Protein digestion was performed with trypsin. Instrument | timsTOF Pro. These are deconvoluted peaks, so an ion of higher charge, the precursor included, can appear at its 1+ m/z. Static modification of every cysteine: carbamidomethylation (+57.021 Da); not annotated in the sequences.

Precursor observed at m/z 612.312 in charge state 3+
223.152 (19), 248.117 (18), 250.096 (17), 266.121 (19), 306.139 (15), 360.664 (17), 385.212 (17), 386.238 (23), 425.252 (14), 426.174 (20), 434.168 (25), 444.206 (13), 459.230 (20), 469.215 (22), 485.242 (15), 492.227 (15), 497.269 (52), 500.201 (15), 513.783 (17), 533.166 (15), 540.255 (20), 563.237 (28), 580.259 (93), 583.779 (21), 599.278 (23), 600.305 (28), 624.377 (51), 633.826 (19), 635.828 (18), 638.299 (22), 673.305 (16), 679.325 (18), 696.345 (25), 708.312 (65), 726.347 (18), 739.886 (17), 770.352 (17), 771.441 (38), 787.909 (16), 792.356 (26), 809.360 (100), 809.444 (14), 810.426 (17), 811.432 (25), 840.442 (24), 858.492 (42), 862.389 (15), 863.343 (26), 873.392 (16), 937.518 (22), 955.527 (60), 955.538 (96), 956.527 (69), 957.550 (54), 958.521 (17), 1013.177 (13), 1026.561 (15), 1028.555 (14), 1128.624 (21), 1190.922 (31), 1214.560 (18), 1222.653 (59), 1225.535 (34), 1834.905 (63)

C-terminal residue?
Lysine, K.

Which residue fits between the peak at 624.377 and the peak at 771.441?
The step is 147.064; phenylalanine (F) has residue mass 147.068 and matches it.

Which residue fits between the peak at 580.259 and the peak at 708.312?
The match is glutamine (Q): gap 128.053, residue mass 128.059.

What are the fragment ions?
{"b2": 266.121, "int(PSFH)": 469.215, "int(SFHL)": 485.242, "y9(2+)": 513.783, "b4-NH3": 563.237, "b4": 580.259, "y5": 624.377, "b5": 708.312, "y6": 771.441, "b6": 809.360, "b7-H2O": 862.389, "y8-H2O": 937.518, "y8": 955.538, "y9": 1026.561, "prec": 1834.905}

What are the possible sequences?
HQWQQTAPSFHLNIK [99%]